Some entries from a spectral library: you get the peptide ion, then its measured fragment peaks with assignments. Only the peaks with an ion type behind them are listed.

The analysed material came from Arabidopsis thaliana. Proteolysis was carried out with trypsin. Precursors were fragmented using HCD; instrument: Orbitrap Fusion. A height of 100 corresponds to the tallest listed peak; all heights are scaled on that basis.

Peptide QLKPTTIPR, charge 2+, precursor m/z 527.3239
84.081;11 immonium K-NH3,
86.096;52 immonium L/I,
101.071;4 a1+,
175.119;16 y1+,
197.128;4 int. TI-H2O,
215.138;4 int. TI,
242.150;6 b2+,
242.187;3 int. LK,
255.145;14 y2-NH3+,
272.172;60 y2+,
327.204;4 int. KPT,
385.256;21 y3+,
398.240;11 y7-NH3++,
406.753;28 y7++,
428.250;5 int. KPTT,
463.295;17 y8++,
468.289;3 y4-H2O+,
469.278;23 y4-NH3+,
486.303;100 y4+,
518.319;4 precursor-H2O++,
568.345;6 b5+,
651.383;3 b6-H2O+,
812.496;36 y7+,
925.579;5 y8+
Reliability: 99%